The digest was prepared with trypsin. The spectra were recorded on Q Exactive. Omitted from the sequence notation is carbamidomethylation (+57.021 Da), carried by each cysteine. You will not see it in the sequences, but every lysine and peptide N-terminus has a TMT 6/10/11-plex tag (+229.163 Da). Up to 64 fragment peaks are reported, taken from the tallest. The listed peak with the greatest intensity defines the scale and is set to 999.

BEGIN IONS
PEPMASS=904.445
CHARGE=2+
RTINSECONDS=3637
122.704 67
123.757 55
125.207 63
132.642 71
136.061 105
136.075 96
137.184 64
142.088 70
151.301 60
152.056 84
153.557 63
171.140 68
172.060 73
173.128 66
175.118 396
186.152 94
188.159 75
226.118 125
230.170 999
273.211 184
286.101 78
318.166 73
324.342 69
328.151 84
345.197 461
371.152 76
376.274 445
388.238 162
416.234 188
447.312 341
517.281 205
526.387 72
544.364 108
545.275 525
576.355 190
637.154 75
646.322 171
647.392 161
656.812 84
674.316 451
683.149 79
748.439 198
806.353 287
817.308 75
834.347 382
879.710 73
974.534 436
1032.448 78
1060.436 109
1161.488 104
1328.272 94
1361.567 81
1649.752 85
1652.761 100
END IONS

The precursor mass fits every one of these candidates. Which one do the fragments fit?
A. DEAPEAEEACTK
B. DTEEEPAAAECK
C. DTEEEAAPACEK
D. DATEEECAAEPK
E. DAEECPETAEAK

DAEECPETAEAK, option E.

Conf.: confident, 99%
Fragment matches: tag ion 230.17 | internal PET 328.15 | b1 345.20 | y1 376.27 | a2 388.24 | b2 416.23 | y2 447.31 | a3 517.28 | b3 545.28 | y3 576.36 | a4 646.32 | y4 647.39 | b4 674.32 | y5 748.44 | a5 806.35 | b5 834.35 | y7 974.53 | a7 1032.45 | b7 1060.44 | b8 1161.49 | b10 1361.57